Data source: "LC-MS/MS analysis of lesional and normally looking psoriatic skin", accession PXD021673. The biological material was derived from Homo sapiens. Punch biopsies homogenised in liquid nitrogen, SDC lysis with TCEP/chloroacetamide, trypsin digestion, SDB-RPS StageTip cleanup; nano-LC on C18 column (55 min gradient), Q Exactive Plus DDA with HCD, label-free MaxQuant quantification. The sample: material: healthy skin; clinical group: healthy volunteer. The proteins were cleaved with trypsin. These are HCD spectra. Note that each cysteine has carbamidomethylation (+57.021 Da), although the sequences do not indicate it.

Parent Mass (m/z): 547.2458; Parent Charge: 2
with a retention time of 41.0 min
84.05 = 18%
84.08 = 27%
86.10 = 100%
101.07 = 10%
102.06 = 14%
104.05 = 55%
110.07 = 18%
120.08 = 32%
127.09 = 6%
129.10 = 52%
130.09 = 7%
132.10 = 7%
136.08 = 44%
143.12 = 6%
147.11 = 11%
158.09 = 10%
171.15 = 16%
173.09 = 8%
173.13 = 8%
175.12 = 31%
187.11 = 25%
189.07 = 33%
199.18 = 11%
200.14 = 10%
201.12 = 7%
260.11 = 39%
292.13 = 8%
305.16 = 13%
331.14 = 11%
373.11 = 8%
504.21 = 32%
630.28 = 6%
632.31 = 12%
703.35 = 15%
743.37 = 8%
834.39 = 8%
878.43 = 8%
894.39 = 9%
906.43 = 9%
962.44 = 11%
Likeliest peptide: MGAMAKPDCI 99%
Formula: C44H76N12O14S3
Calculated monoisotopic mass: 1092.4766 Da
Precursor error: +0.4 ppm
Share of listed intensity explained: 48%
Bonds covered: 8 of 9
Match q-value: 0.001
Observed mass: 1092.477 Da
Residues whose order the peaks leave open: P7-D8
Peak identities: 132.10 is y1; 292.13 is y2; 504.21 is y4; 632.31 is y5; 703.35 is y6; 834.39 is y7; 962.44 is y9; 189.07 is b2; 260.11 is b3; 200.14 is AK internal; 331.14 is GAMA internal; 84.08 is K-NH3 immonium; 86.10 is L/I immonium; 104.05 is M immonium